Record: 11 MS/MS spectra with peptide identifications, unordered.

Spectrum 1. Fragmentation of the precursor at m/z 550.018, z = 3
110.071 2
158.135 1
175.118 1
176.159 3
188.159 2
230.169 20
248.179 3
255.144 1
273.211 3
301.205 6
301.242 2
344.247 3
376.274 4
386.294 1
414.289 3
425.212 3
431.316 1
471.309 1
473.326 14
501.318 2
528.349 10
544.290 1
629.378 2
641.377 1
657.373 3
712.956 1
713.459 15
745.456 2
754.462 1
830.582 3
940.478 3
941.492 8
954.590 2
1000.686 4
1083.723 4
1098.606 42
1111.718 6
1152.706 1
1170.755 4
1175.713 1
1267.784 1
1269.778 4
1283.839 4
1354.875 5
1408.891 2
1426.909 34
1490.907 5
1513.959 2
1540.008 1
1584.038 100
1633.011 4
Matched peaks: 230.169 -> tag ion | 273.211 -> a1 | 301.205 -> b1 | 376.274 -> y1 | 386.294 -> a2 | 414.289 -> b2 | 473.326 -> y2 | 501.318 -> b3 | 641.377 -> b5-CH4SO | 754.462 -> b6-CH4SO | 830.582 -> y3 | 1000.686 -> y5 | 1083.723 -> y6-CH4SO | 1111.718 -> b7-CH4SO | 1170.755 -> y7-CH4SO | 1175.713 -> b7 | 1283.839 -> y8-CH4SO
Sequences that fit:
1. (tmt)-ALSM(ox)GLK(tmt)PK(tmt): strong

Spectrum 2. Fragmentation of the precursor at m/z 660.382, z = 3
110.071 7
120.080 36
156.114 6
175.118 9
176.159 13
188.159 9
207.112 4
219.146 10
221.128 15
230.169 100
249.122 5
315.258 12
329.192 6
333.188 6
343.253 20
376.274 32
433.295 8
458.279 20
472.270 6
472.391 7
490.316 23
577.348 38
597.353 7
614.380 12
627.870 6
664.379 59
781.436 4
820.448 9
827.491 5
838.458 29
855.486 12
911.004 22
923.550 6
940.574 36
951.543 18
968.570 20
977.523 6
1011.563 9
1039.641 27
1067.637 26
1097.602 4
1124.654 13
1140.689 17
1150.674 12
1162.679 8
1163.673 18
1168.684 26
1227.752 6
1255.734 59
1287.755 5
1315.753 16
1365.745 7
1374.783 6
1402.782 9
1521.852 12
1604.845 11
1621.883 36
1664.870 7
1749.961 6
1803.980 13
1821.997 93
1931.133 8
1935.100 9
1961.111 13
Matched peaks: 120.080 -> imm(F) | 221.128 -> TF-CO internal | 230.169 -> tag ion | 249.122 -> TF internal | 315.258 -> a1 | 343.253 -> b1 | 376.274 -> y1 | 458.279 -> b2 | 490.316 -> y2 | 577.348 -> y3 | 597.353 -> b3-NH3 | 614.380 -> b3 | 664.379 -> y4 | 781.436 -> b5-NH3 | 827.491 -> a6 | 838.458 -> b6-NH3 | 855.486 -> b6 | 940.574 -> a7 | 951.543 -> b7-NH3 | 968.570 -> b7 | 1011.563 -> y7 | 1039.641 -> a8 | 1067.637 -> b8 | 1124.654 -> y8 | 1140.689 -> a9 | 1150.674 -> b9-H2O | 1168.684 -> b9 | 1287.755 -> a10 | 1315.753 -> b10 | 1365.745 -> y11 | 1374.783 -> a11 | 1402.782 -> b11 | 1521.852 -> y12
Sequences that fit:
1. (tmt)-IDRPSGIVTFSSNK(tmt): very strong

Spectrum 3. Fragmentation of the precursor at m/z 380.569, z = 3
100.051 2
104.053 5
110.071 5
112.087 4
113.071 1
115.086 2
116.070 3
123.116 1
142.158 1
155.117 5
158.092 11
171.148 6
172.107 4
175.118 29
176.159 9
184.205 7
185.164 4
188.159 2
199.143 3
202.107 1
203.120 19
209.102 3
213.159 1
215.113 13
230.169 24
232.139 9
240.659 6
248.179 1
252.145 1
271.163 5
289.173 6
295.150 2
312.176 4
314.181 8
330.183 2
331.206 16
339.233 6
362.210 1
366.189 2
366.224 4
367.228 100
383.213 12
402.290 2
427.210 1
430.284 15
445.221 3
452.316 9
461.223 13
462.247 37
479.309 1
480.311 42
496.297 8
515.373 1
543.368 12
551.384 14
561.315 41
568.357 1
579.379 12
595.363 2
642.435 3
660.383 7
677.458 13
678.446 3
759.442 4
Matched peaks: 104.053 -> imm(M) | 110.071 -> imm(H) | 112.087 -> imm(R-NH3) | 158.092 -> y1-NH3 | 171.148 -> VV-CO internal | 175.118 -> y1 | 185.164 -> IV-CO internal | 199.143 -> VV internal | 213.159 -> IV internal | 215.113 -> y2-NH3 | 230.169 -> tag ion | 232.139 -> y2 | 240.659 -> b2^2+ | 314.181 -> y3-NH3 | 330.183 -> VVM internal | 331.206 -> y3 | 339.233 -> a1 | 367.228 -> b1 | 445.221 -> y4-NH3 | 452.316 -> a2 | 462.247 -> y4 | 480.311 -> b2 | 551.384 -> a3 | 561.315 -> y5 | 579.379 -> b3 | 660.383 -> y6 | 678.446 -> b4
Sequences that fit:
1. (tmt)-HIVVMVGR: very strong

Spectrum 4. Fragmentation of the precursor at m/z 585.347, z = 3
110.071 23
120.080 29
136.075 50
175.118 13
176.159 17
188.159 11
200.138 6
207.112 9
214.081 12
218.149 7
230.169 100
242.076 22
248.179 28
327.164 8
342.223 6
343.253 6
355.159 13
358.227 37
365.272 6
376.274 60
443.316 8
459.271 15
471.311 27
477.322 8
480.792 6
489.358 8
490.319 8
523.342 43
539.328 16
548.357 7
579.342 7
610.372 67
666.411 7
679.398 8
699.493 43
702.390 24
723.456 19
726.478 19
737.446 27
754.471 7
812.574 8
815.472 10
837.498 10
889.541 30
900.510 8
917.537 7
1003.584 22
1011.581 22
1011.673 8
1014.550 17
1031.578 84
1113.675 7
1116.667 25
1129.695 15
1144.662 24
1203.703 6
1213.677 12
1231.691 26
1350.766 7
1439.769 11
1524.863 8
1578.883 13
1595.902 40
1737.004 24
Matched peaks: 120.080 -> imm(F) | 136.075 -> imm(Y) | 230.169 -> tag ion | 342.223 -> b4^2+ | 343.253 -> b1 | 376.274 -> y1 | 459.271 -> b6^2+ | 523.342 -> y2 | 579.342 -> precursor-H2O^3+ | 610.372 -> y3 | 666.411 -> b4-NH3 | 723.456 -> y4 | 726.478 -> a5 | 737.446 -> b5-NH3 | 754.471 -> b5 | 837.498 -> y5 | 889.541 -> a6 | 900.510 -> b6-NH3 | 917.537 -> b6 | 1003.584 -> a7 | 1014.550 -> b7-NH3 | 1031.578 -> b7 | 1116.667 -> a8 | 1144.662 -> b8 | 1203.703 -> a9 | 1213.677 -> b9-H2O | 1231.691 -> b9
Sequences that fit:
1. (tmt)-IRPSAYNLSFK(tmt): very strong

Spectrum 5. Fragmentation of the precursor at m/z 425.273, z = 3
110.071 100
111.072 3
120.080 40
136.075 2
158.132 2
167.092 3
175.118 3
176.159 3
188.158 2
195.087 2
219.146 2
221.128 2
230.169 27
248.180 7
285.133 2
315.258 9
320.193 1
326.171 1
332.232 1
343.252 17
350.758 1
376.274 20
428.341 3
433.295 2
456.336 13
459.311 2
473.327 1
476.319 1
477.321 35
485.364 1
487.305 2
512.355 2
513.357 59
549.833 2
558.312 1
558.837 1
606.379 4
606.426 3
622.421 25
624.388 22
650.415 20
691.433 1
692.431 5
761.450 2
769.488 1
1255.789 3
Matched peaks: 110.071 -> imm(H) | 120.080 -> imm(F) | 167.092 -> GH-CO internal | 195.087 -> GH internal | 230.169 -> tag ion | 285.133 -> HF internal | 315.258 -> a1 | 343.252 -> b1 | 376.274 -> y1 | 428.341 -> a2 | 456.336 -> b2 | 459.311 -> y2-H2O | 477.321 -> y2 | 485.364 -> a3 | 513.357 -> b3 | 606.379 -> y3-H2O | 622.421 -> a4 | 624.388 -> y3 | 650.415 -> b4 | 761.450 -> y4
Sequences that fit:
1. (tmt)-IIGHFTK(tmt): very strong

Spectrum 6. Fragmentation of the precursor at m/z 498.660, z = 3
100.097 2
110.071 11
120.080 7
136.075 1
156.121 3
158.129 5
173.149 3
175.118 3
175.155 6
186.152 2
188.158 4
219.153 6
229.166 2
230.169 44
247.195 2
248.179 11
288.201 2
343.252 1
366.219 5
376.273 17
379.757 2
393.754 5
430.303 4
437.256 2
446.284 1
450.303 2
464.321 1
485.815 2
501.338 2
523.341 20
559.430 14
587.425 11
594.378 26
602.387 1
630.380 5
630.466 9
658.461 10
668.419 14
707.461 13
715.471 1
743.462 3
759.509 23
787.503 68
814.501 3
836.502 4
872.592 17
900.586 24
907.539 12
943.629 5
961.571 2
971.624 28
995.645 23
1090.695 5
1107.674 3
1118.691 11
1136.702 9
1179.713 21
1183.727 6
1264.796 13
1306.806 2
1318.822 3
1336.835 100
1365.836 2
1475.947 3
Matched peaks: 120.080 -> imm(F) | 230.169 -> tag ion | 376.273 -> y1 | 523.341 -> y2 | 559.430 -> a1 | 587.425 -> b1 | 594.378 -> y3 | 630.466 -> a2 | 658.461 -> b2 | 707.461 -> y4 | 759.509 -> a3 | 787.503 -> b3 | 836.502 -> y5 | 872.592 -> a4 | 900.586 -> b4 | 907.539 -> y6 | 943.629 -> a5 | 971.624 -> b5 | 1090.695 -> a6 | 1118.691 -> b6
Sequences that fit:
1. (tmt)-K(tmt)AEIAFK(tmt): very strong

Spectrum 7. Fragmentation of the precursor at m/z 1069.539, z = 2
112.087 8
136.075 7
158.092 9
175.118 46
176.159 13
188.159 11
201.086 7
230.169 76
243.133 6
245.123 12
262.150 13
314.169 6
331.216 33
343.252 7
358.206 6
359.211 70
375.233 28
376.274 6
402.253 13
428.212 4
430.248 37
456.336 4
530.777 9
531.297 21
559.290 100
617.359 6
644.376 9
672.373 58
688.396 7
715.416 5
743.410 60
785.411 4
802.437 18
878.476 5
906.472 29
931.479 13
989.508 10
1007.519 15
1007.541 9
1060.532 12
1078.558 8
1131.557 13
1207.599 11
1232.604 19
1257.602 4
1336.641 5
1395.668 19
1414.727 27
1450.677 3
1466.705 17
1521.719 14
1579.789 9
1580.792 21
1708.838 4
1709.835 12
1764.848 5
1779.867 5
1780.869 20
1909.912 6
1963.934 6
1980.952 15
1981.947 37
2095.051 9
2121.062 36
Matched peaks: 112.087 -> imm(R-NH3) | 136.075 -> imm(Y) | 158.092 -> y1-NH3 | 175.118 -> y1 | 201.086 -> AE internal | 230.169 -> tag ion | 243.133 -> EL internal | 245.123 -> y2-NH3 | 262.150 -> y2 | 314.169 -> AEL internal | 331.216 -> a1 | 358.206 -> y3-NH3 | 359.211 -> b1 | 375.233 -> y3 | 402.253 -> a2 | 428.212 -> ENAL internal | 430.248 -> b2 | 531.297 -> a3 | 559.290 -> b3 | 617.359 -> y5 | 644.376 -> a4 | 672.373 -> b4 | 688.396 -> y6 | 715.416 -> a5 | 743.410 -> b5 | 785.411 -> y7-NH3 | 802.437 -> y7 | 878.476 -> a6 | 906.472 -> b6 | 931.479 -> y8 | 989.508 -> b7-H2O | 1007.519 -> b7 | 1078.558 -> b8 | 1131.557 -> y10 | 1207.599 -> b9 | 1232.604 -> y11 | 1336.641 -> b10 | 1395.668 -> y12 | 1450.677 -> b11 | 1466.705 -> y13 | 1521.719 -> b12 | 1579.789 -> y14 | 1708.838 -> y15 | 1779.867 -> y16
Sequences that fit:
1. (tmt)-EAELAYTAEENALEISR: very strong

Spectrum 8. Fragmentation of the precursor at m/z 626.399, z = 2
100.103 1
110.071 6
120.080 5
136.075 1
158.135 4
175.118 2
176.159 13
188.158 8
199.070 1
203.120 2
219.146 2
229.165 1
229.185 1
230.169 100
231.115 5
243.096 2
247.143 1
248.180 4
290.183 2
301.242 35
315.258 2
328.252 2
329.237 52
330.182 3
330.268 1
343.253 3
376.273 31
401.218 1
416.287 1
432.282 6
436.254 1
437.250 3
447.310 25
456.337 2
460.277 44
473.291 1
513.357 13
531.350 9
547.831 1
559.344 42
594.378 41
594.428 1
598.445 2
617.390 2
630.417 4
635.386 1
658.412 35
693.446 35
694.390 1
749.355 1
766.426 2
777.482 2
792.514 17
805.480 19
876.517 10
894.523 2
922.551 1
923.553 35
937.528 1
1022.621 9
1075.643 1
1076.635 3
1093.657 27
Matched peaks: 120.080 -> imm(F) | 203.120 -> MV-CO internal | 219.146 -> VF-CO internal | 230.169 -> tag ion | 231.115 -> MV internal | 247.143 -> VF internal | 301.242 -> a1 | 329.237 -> b1 | 330.182 -> MVV internal | 376.273 -> y1 | 432.282 -> a2 | 447.310 -> y2 | 460.277 -> b2 | 531.350 -> a3 | 559.344 -> b3 | 594.378 -> y3 | 617.390 -> precursor-H2O^2+ | 630.417 -> a4 | 658.412 -> b4 | 693.446 -> y4 | 777.482 -> a5 | 792.514 -> y5 | 805.480 -> b5 | 876.517 -> b6 | 923.553 -> y6
Sequences that fit:
1. (tmt)-VMVVFAK(tmt): very strong

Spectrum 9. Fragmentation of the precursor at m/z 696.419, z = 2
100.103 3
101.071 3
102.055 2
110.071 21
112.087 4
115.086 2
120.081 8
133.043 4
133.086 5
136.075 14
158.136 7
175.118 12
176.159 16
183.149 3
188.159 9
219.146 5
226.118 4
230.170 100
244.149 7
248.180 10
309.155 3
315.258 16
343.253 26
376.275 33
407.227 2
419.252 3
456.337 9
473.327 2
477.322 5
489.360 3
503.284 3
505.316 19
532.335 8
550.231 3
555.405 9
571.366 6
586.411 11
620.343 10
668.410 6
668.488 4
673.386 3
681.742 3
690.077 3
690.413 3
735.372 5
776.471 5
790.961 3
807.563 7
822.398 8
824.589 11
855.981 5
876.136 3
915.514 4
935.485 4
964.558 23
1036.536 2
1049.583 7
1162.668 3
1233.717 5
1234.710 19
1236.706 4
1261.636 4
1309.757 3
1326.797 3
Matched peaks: 102.055 -> imm(E) | 133.043 -> imm(C(cam)) | 230.170 -> tag ion | 315.258 -> a1 | 343.253 -> b1 | 376.275 -> y1 | 477.322 -> y2 | 503.284 -> b2 | 673.386 -> b4 | 776.471 -> y5 | 915.514 -> b6 | 1049.583 -> y7
Sequences that fit:
1. (tmt)-LC(cam)LGLETK(tmt): very strong

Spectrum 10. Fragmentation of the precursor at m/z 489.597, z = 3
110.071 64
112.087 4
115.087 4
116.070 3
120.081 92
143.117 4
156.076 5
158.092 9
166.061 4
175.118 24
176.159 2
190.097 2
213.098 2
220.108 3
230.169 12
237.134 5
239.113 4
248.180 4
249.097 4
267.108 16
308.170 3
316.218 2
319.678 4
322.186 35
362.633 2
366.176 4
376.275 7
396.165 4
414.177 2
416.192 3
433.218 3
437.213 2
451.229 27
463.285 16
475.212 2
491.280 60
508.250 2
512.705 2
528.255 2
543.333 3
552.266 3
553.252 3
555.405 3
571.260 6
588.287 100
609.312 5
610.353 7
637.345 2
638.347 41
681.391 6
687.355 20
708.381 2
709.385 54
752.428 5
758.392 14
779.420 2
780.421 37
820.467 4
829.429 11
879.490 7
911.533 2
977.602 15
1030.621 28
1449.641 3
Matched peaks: 110.071 -> imm(H) | 112.087 -> imm(R-NH3) | 120.081 -> imm(F) | 158.092 -> y1-NH3 | 175.118 -> y1 | 230.169 -> tag ion | 237.134 -> VH internal | 239.113 -> HE-CO internal | 249.097 -> HE-H2O internal | 267.108 -> HE internal | 308.170 -> AVH internal | 316.218 -> a1 | 322.186 -> y2 | 366.176 -> VHE internal | 396.165 -> HEF-H2O internal | 414.177 -> HEF internal | 433.218 -> y3-H2O | 437.213 -> AVHE internal | 451.229 -> y3 | 463.285 -> a2 | 491.280 -> b2 | 571.260 -> y4-NH3 | 588.287 -> y4 | 610.353 -> a3 | 638.347 -> b3 | 681.391 -> a4 | 687.355 -> y5 | 709.385 -> b4 | 752.428 -> a5 | 758.392 -> y6 | 780.421 -> b5 | 829.429 -> y7 | 879.490 -> b6
Sequences that fit:
1. (tmt)-NFFAAVHEFR: very strong

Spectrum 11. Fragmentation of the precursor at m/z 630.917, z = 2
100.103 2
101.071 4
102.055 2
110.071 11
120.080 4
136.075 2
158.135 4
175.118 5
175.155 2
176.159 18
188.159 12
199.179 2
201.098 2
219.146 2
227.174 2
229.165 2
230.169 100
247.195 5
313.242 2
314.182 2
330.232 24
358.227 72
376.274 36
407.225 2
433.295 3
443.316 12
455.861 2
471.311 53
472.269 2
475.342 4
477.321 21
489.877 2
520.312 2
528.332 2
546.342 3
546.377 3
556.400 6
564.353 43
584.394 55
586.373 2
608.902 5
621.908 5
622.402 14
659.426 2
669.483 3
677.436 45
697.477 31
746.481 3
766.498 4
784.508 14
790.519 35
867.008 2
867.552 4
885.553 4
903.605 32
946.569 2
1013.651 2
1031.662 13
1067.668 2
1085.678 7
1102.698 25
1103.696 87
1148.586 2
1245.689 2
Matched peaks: 101.071 -> imm(Q) | 199.179 -> LL-CO internal | 227.174 -> LL internal | 230.169 -> tag ion | 330.232 -> a1 | 358.227 -> b1 | 376.274 -> y1 | 443.316 -> a2 | 471.311 -> b2 | 477.321 -> y2 | 546.342 -> y3-H2O | 556.400 -> a3 | 564.353 -> y3 | 584.394 -> b3 | 621.908 -> precursor-H2O^2+ | 622.402 -> precursor-NH3^2+ | 659.426 -> y4-H2O | 669.483 -> a4 | 677.436 -> y4 | 697.477 -> b4 | 766.498 -> b5-H2O | 784.508 -> b5 | 790.519 -> y5 | 867.552 -> b6-H2O | 885.553 -> b6 | 903.605 -> y6
Sequences that fit:
1. (tmt)-QLLLSTK(tmt): very strong

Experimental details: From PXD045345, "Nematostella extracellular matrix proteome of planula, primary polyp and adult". Species of origin: Nematostella vectensis. Protein digestion was performed with trypsin. Which instrument? Q Exactive.